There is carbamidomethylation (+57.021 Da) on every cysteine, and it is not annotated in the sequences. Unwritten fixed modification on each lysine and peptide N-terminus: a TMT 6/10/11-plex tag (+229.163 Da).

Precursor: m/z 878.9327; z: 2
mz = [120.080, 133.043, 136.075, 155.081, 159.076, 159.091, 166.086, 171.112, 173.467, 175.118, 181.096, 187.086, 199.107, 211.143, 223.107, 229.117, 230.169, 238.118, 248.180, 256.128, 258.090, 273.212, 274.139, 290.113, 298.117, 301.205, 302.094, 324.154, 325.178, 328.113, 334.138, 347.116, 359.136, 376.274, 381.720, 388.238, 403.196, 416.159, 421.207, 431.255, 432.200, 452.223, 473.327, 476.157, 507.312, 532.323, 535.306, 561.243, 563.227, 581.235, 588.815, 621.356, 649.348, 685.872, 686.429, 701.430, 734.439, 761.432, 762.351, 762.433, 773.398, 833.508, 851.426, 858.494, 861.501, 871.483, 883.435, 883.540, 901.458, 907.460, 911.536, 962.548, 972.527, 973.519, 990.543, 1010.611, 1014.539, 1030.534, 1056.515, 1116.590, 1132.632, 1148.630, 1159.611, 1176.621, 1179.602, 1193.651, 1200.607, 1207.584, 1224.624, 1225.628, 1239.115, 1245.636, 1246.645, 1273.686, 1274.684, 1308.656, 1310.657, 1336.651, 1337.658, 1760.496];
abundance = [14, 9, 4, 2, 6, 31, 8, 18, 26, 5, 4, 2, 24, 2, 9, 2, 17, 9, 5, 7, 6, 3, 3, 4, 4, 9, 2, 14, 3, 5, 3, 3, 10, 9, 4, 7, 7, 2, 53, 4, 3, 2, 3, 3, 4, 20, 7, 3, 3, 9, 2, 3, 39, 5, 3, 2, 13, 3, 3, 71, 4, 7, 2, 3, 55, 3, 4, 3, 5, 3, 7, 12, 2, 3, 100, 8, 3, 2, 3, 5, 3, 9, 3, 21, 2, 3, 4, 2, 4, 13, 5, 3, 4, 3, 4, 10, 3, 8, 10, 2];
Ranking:
1) ASFNLVEWCPTGF: 99%
Modified residues: only the fixed ones
Monoisotopic mass: 1755.8493 Da
Mass error: +0.9 ppm
Share of listed intensity explained: 72%
Backbone bonds with an ion: 12 of 12
Cleavage: one end was not made by the enzyme
Residues whose order the peaks leave open: none
Peak annotations:
immonium F	120.080
immonium C(cam)	133.043
int(TG)	159.076
immonium W	159.091
y(1)	166.086
int(PT-CO)	171.112
int(PT-H2O)	181.096
int(PT)	199.107
y(2)	223.107
int(VE)	229.117
whole tag	230.169
int(PTG-H2O)	238.118
int(PTG)	256.128
int(CP)	258.090
a(1)	273.212
b(1)	301.205
y(3)	324.154
int(WC)	347.116
int(CPT)	359.136
b(2)	388.238
y(4)-H2O	403.196
int(CPTG)	416.159
y(4)	421.207
int(EWC)	476.157
a(3)	507.312
b(3)	535.306
y(5)-H2O	563.227
y(5)	581.235
a(4)	621.356
b(4)	649.348
a(5)	734.439
b(5)	762.433
a(6)	833.508
b(6)	861.501
a(7)	962.548
b(7)-H2O	972.527
b(7)-NH3	973.519
b(7)	990.543
a(8)	1148.630
b(8)	1176.621
a(9)	1308.656
b(9)	1336.651
b(9) iso1	1337.658

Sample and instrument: The sample is from Thermochaetoides thermophila. Recorded for this sample: strain: CGMCC 3.17990; material: mycelium; medium: CCM medium; time: 3 days growth; temperature: 30, 50 and 55 °C mixed in one TMT set; fraction: 12. Digestion was done with trypsin. Which instrument and fragmentation? Q Exactive Plus and HCD.